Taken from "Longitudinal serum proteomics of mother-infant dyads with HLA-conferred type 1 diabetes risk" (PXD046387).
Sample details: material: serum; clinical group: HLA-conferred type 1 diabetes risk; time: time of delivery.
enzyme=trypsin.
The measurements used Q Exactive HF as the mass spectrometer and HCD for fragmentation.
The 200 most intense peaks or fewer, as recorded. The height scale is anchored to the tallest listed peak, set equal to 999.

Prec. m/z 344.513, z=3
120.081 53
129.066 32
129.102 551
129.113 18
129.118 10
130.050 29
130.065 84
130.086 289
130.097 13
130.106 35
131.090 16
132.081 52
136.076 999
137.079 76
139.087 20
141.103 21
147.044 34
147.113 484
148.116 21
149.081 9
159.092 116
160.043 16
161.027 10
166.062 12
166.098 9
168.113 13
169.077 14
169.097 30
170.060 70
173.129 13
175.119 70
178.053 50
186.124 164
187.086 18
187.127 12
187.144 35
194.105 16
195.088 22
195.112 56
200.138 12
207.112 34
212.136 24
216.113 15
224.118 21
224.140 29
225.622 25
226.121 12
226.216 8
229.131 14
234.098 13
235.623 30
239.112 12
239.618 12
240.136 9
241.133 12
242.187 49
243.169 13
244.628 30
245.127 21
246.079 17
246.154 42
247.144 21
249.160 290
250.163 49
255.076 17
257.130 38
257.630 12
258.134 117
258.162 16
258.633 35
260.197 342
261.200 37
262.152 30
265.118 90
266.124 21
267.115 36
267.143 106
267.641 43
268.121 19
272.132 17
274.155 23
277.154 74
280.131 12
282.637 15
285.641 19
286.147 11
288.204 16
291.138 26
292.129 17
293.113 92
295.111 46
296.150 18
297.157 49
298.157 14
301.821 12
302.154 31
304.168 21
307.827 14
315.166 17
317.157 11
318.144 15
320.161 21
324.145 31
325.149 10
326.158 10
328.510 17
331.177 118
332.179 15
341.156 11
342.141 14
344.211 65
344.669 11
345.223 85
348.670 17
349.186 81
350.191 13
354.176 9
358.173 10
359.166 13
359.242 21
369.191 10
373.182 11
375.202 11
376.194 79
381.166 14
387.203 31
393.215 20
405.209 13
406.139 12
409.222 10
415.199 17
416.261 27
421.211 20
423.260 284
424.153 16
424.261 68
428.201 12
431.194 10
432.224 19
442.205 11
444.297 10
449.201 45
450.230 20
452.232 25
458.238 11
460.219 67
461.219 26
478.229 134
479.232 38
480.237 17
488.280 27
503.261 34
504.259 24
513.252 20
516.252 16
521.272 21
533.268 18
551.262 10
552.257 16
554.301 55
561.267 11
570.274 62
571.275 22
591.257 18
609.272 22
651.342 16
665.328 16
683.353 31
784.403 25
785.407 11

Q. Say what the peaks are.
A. 129.102 = y1-18, 130.086 = y1-17, 131.090 = y1-17 isotope, 136.076 = Imm-Y, 137.079 = Imm-Y isotope, 147.113 = y1, 148.116 = y1 isotope, 168.113 = b2-18, 169.097 = b2-17, 186.124 = b2, 187.127 = b2 isotope, 212.136 = y3^2, 239.618 = b4^2, 242.187 = y2-18, 243.169 = y2-17, 249.160 = YL-28 internal, 250.163 = YL-28 internal isotope, 260.197 = y2, 261.200 = y2 isotope, 265.118 = YE-28 internal, 266.124 = YE-28 internal isotope, 267.115 = MY-28 internal, 277.154 = YL internal, 293.113 = YE internal, 295.111 = MY internal, 331.177 = b3-18, 332.179 = b3-18 isotope, 349.186 = b3, 350.191 = b3 isotope, 421.211 = KYE internal, 423.260 = y3, 424.153 = YEM internal, 424.261 = y3 isotope, 460.219 = b4-18, 461.219 = b4-18 isotope, 478.229 = b4, 479.232 = b4 isotope, 480.237 = b4 2nd isotope, 554.301 = y4, 591.257 = b5-18, 609.272 = b5, 665.328 = y5-18

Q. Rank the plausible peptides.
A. GKYEMYLK (99%)

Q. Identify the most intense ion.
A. m/z 136.076 = Imm-Y; the immonium ion of tyrosine.

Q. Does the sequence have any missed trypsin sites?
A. Missed after K2; count 1.

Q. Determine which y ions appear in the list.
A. y1, y2, y3 and y4.

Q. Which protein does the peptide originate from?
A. Inter-alpha-trypsin inhibitor heavy chain H3 (ITIH3, Q06033), residues 165 to 172.